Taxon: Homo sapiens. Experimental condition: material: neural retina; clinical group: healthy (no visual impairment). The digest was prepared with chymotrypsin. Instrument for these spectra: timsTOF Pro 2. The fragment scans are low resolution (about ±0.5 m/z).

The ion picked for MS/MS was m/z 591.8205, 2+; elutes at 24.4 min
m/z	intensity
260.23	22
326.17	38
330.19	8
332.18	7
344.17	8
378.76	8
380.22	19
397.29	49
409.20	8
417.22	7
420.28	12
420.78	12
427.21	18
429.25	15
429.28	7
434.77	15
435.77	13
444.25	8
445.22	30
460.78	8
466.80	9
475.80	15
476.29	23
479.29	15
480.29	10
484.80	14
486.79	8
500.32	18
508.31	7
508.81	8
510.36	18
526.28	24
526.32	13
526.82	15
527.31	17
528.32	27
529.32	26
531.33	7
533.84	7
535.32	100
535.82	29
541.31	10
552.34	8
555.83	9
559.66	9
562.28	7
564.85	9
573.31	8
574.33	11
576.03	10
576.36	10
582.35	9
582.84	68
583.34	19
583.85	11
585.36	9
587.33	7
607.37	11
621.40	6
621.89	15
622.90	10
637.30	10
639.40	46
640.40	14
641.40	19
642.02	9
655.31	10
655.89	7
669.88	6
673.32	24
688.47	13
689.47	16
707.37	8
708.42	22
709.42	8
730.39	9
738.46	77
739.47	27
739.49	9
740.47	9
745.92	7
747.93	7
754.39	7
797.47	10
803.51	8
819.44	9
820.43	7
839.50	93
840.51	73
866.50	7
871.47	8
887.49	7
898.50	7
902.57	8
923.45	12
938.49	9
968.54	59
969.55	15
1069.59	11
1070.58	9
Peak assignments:
260.23,y2 +KL
397.29,y3 +H
510.36,y4 +L
639.40,y5 +E
738.46,y6 +V
839.50,y7 +T
420.28,y7²⁺
968.54,y8 +E
484.80,y8²⁺
1069.59,y9 +T
535.32,y9²⁺
344.17,b3 +[+42.0106]-ATE
445.22,b4 +T
673.32,b6 +VE
923.45,b8 +LH
380.22,y3-NH3
621.40,y5-H2O
326.17,b3-H2O
427.21,b4-H2O
655.31,b6-H2O
417.22,a4
582.84,p-H2O²⁺
640.40,y5 13C
739.47,y6 13C
969.55,y8 13C
1070.58,y9 13C
Best match: [+42.0106]-ATETVELHKL (firm)
Mods: acetylation on the N-terminus; Formula: C52H87N13O18; Theoretical neutral mass: 1181.6292 Da; Bond coverage: 8 of 9; Protein: SAP domain-containing ribonucleoprotein (SARNP, P82979); Location: 2-11; Taxon: Homo sapiens; Measured neutral mass: 1181.626 Da; Order not fixed by the main ion series: K9-L10